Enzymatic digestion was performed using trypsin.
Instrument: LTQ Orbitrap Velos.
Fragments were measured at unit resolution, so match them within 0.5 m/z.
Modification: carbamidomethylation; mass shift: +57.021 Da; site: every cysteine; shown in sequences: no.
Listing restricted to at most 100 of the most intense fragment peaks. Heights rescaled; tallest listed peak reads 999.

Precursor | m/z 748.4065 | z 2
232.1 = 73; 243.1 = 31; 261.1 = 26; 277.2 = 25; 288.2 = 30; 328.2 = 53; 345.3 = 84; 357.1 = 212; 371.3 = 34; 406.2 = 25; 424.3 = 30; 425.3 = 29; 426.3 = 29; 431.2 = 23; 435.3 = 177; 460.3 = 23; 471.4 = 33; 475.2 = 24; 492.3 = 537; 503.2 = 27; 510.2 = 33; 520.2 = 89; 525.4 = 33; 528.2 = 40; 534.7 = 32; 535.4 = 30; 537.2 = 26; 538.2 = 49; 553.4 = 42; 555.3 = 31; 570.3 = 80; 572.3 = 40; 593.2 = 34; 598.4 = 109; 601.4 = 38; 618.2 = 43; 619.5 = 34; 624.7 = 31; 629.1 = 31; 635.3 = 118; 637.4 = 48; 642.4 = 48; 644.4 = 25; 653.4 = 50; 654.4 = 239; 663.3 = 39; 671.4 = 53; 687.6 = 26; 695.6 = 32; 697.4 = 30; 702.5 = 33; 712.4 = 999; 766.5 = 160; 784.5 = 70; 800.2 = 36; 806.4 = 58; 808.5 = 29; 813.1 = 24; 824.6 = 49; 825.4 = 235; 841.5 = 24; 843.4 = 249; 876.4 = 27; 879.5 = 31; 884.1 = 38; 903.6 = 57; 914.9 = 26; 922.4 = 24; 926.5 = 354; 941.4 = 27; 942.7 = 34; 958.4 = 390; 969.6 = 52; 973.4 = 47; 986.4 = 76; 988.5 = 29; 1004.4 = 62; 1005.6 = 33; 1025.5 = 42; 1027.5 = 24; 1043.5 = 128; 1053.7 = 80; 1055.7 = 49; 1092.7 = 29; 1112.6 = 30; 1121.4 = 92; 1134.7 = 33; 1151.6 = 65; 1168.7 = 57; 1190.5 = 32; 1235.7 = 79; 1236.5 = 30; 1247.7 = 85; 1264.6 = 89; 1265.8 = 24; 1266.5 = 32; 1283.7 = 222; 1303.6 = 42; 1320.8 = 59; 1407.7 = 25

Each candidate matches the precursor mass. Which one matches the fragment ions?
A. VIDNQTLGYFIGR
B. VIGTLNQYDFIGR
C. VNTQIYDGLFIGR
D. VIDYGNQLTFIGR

The answer is A, VIDNQTLGYFIGR. In terms of matched b and y ions, the counts are 19 for A, 10 for B, 7 for C and 15 for D.

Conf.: 0.99
Explained peaks:
y2+	232.1
y3+	345.3
y6++	357.1
b4-H2O+	424.3
y4-NH3+	475.2
y4+	492.3
b5+	570.3
y5-H2O+	637.4
b6-H2O+	653.4
b6-NH3+	654.4
b6+	671.4
y6+	712.4
b7-H2O+	766.5
b7+	784.5
y7-NH3+	808.5
y7+	825.4
b8+	841.5
y8+	926.5
b9-H2O+	986.4
b9+	1004.4
b9+ M+1	1005.6
y10+	1168.7
b11-NH3+	1247.7
b11+	1264.6
b11+ M+1	1265.8
y11+	1283.7
b12-H2O+	1303.6